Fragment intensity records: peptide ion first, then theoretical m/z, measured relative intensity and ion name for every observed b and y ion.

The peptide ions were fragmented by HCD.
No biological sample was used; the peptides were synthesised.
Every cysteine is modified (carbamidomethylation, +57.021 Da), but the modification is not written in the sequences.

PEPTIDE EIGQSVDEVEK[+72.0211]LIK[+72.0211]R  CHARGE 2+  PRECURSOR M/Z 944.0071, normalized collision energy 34
(175.119 | 374) [y1]
(243.134 | 83) [b2]
(300.155 | 47) [b3]
(375.235 | 298) [y2]
(428.214 | 30) [b4]
(488.319 | 204) [y3]
(601.403 | 257) [y4]
(801.519 | 287) [y5]
(930.562 | 499) [y6]
(1029.630 | 367) [y7]
(1158.673 | 378) [y8]
(1273.700 | 999) [y9]
(1372.768 | 389) [y10]
(1459.800 | 686) [y11]
(1644.880 | 169) [y13]

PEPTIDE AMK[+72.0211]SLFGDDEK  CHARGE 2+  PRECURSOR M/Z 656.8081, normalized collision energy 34
(147.113 | 999) [y1]
(203.085 | 117) [b2]
(276.155 | 240) [y2]
(403.201 | 246) [b3]
(490.233 | 125) [b4]
(563.231 | 430) [y5]
(710.299 | 646) [y6]
(823.383 | 278) [y7]
(910.415 | 703) [y8]
(1110.531 | 318) [y9]

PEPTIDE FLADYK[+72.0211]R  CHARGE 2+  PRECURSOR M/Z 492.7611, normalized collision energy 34
(175.119 | 200) [y1]
(261.160 | 126) [b2]
(332.197 | 5) [b3]
(375.235 | 33) [y2]
(538.298 | 382) [y3]
(653.325 | 238) [y4]
(724.362 | 999) [y5]
(837.446 | 181) [y6]

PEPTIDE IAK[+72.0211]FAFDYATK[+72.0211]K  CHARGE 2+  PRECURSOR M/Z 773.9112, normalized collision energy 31
(147.113 | 260) [y1]
(185.128 | 202) [b2]
(347.229 | 272) [y2]
(385.245 | 999) [b3]
(448.277 | 354) [y3]
(519.314 | 170) [y4]
(532.313 | 45) [b4]
(603.350 | 19) [b5]
(681.851 | 42) [y10(2+)]
(682.377 | 272) [y5]
(797.404 | 169) [y6]
(865.445 | 11) [b7]
(944.472 | 427) [y7]
(1015.509 | 692) [y8]
(1028.509 | 19) [b8]
(1162.578 | 651) [y9]
(1362.694 | 143) [y10]
(1433.731 | 46) [y11]